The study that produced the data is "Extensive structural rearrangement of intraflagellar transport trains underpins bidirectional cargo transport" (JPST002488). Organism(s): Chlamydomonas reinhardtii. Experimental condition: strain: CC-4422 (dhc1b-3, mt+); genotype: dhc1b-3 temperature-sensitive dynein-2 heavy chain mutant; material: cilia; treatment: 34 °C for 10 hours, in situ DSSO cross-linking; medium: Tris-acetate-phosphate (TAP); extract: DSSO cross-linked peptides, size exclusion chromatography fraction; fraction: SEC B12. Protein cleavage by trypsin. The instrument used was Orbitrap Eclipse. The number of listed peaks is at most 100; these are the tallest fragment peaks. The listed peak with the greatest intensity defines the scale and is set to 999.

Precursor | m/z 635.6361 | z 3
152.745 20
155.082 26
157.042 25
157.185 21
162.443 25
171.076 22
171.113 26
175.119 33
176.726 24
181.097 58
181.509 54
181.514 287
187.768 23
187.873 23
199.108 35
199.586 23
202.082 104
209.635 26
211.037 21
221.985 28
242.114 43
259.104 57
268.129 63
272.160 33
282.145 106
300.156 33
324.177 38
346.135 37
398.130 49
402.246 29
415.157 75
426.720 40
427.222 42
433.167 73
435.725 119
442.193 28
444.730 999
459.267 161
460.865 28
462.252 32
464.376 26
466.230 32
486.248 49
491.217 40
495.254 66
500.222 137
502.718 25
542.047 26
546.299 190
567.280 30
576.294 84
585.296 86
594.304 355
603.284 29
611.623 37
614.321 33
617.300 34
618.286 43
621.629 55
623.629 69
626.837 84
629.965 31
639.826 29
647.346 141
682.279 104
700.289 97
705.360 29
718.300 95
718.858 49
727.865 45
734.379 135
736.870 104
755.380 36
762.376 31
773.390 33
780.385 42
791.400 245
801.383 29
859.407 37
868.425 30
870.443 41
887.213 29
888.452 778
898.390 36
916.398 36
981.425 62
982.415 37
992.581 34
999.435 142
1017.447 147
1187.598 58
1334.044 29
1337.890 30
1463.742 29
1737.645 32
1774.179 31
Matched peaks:
175.12,y1
402.25,y4
459.27,y5
546.30,y6
647.35,y7
324.18,y7 2+
734.38,y8
791.40,y9
888.45,y10
444.73,y10 2+
495.25,y11 2+
1187.60,y13
594.30,y13 2+
736.87,y16 2+
780.39,y17 2+
202.08,b2
259.10,b3
346.14,b4
433.17,b5
718.30,b8
916.40,b10
1017.45,b11
773.39,y9-H2O
870.44,y10-H2O
435.73,y10-H2O 2+
486.25,y11-H2O 2+
585.30,y13-H2O 2+
727.87,y16-H2O 2+
415.16,b5-H2O
700.29,b8-H2O
898.39,b10-H2O
999.44,b11-H2O
629.97,prec-NH3 3+
155.08,int(PG)
171.11,int(VA)
181.10,int(TP-H2O)
199.11,int(TP)
242.11,int(PGS)
282.15,int(TPT-H2O)
300.16,int(TPT)
Candidates, best first: {"SNGSSPSTPTTPGSTSGGVAR": 0.99}
PTMs: none | Molecular formula: C75H125N25O33 | Calculated mass: 1903.8872 Da | Precursor error: -0.4 ppm | Intensity explained: 68% | Backbone bonds with an ion: 14 of 20 | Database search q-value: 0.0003 | From protein: protein-tyrosine-phosphatase (CHLRE_02g105400v5, A0A2K3E2J4) | Residues: 728-748 | Protein's organism: Chlamydomonas reinhardtii | Observed mass: 1903.886 Da | Residues whose order the peaks leave open: S1-N2, P6-T8, P9-T10, G18-A20